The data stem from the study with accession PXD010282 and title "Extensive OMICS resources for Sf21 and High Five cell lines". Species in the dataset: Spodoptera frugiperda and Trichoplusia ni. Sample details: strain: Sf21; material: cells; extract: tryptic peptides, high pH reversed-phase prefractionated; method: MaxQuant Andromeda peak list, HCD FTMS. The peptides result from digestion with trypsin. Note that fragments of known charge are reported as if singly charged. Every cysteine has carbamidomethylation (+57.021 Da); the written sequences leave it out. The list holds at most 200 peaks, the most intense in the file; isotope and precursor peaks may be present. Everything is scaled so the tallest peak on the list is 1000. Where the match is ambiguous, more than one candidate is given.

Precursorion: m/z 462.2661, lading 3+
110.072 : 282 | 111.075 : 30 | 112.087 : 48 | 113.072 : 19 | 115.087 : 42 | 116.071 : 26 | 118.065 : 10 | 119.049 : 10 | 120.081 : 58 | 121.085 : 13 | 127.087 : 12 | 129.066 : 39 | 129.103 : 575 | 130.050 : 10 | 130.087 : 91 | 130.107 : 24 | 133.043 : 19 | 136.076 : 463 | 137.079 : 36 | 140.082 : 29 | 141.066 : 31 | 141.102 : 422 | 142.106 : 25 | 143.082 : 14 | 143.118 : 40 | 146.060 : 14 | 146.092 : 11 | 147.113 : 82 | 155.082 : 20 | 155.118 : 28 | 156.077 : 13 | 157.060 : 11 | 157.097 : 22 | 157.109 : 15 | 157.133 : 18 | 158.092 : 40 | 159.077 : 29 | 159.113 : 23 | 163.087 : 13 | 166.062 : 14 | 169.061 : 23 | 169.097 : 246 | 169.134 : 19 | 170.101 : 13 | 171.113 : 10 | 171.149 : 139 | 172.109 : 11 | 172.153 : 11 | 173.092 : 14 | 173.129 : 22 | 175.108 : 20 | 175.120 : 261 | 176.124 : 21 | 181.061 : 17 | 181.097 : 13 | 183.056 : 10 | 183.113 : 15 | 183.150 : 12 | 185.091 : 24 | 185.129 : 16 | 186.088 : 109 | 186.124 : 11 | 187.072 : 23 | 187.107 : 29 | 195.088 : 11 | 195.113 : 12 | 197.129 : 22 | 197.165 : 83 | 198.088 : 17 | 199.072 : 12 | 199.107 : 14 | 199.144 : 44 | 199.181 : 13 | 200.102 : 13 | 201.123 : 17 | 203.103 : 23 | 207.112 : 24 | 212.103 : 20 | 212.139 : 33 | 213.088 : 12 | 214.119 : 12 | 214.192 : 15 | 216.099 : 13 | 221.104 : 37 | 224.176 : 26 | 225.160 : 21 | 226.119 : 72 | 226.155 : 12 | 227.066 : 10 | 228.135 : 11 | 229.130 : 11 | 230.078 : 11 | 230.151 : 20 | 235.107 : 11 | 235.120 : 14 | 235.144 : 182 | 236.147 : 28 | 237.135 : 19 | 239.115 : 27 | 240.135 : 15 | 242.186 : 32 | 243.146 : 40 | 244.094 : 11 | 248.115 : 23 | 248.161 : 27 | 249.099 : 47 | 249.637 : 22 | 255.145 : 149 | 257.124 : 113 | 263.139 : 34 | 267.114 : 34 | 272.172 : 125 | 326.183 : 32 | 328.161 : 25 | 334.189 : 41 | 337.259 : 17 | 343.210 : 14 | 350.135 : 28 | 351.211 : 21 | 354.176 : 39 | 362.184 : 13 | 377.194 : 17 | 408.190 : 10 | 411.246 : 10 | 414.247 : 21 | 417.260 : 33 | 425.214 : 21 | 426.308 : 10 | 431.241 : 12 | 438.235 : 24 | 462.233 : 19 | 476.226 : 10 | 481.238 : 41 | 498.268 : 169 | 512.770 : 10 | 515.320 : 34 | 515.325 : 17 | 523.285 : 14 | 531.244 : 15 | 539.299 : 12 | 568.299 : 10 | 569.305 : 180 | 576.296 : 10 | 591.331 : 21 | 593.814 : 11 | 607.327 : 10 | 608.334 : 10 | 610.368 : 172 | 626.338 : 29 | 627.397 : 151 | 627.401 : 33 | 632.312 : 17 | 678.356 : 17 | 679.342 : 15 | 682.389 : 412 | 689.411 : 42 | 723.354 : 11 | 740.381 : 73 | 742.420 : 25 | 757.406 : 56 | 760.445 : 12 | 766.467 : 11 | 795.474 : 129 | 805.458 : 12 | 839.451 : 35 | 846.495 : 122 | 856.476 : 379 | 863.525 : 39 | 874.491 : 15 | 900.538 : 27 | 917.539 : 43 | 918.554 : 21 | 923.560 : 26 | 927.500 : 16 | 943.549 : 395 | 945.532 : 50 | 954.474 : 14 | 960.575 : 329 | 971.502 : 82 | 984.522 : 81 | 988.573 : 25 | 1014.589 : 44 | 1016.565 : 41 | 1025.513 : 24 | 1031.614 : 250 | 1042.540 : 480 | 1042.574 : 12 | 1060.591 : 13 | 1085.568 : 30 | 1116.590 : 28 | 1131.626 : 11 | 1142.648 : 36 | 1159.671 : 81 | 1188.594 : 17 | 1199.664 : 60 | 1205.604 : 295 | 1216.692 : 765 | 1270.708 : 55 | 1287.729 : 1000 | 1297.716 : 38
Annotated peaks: 175.120: y1 +R | 272.172: y2 +P | 343.210: y3 +A | 172.109: y3++ | 414.247: y4 +A | 610.368: y6 +PV | 766.467: y7 +R | 863.525: y8 +P | 960.575: y9 +P | 1031.614: y10 +A | 1159.671: y11 +Q | 1216.692: y12 +G | 1287.729: y13 +A | 169.097: b2 +PA | 226.119: b3 +G | 354.176: b4 +Q | 425.214: b5 +A | 1042.574: b11 | 157.109: y1-H2O | 158.092: y1-NH3 | 255.145: y2-NH3 | 326.183: y3-NH3 | 846.495: y8-NH3 | 943.549: y9-NH3 | 1014.589: y10-NH3 | 1142.648: y11-NH3 | 1199.664: y12-NH3 | 1270.708: y13-NH3 | 408.190: b5-NH3 | 757.406: b8-H2O | 141.102: a2 | 115.087: int AA-CO | 129.066: int AG | 143.082: int AA | 143.118: int VA-CO | 169.134: int PV-CO | 171.113: int VA | 186.088: int GQ | 195.113: int PP | 197.129: int PV | 200.102: int QA | 240.135: int AAP | 257.124: int AGQ | 328.161: int AGQA | 351.211: int PPR | 112.087: R-NH3 immonium | 142.106: a2 isotope | 170.101: b2 isotope | 176.124: y1 isotope
Top hit: PAGQAPPRPVAAPR (99%)
Mods: none
Formula: C61H101N21O16
Calculated mass: 1383.7735 Da
Mass error: +2.1 ppm
Share of listed intensity explained: 44%
Cleavages seen: 12 of 13
Measured neutral mass: 1383.776 Da
Residues the ladder does not order: P9-V10